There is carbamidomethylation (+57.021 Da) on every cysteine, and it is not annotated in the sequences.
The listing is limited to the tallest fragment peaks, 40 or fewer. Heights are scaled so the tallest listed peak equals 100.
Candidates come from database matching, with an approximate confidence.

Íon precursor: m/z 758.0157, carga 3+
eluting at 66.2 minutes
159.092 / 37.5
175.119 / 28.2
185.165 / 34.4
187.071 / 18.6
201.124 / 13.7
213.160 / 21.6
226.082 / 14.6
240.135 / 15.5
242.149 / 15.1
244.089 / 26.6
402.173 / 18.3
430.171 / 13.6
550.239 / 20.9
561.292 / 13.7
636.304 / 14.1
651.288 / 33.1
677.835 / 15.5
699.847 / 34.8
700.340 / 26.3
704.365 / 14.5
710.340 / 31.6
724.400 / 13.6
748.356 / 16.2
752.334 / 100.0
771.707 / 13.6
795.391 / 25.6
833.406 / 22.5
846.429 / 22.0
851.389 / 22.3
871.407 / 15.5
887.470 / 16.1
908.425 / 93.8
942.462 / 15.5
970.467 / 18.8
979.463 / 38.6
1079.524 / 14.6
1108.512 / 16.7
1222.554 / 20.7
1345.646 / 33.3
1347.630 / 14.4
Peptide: DAGWYTVSAVNEAGVTTCNTR
Probability correct: 99%
Modified residues: only the fixed ones; Formula: C95H146N28O35S; Calculated mass: 2271.0226 Da; Share of listed intensity explained: 48%; Taxon: Mus musculus
Labelled peaks: y1 175.119, y4 550.239, y5 651.288, y6 752.334, y8 908.425, y9 979.463, y10 1108.512, y11 1222.554, b2 187.071, b3 244.089, b4 430.171, b3-H2O 226.082, internal-TV 201.124, immonium W 159.092

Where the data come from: The origin of the sample is Mus musculus. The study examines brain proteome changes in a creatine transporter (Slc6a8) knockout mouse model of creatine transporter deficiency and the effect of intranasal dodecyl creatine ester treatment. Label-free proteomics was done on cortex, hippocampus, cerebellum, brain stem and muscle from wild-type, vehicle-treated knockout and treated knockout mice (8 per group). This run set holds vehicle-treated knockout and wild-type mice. Tissue proteins run briefly into an SDS-PAGE gel, single band excised, trypsin digested; label-free shotgun LC-MS/MS on a Q Exactive HF; Mascot search against mouse SwissProt. The protease used was trypsin. The measurements used Q Exactive HF as the mass spectrometer and HCD for fragmentation.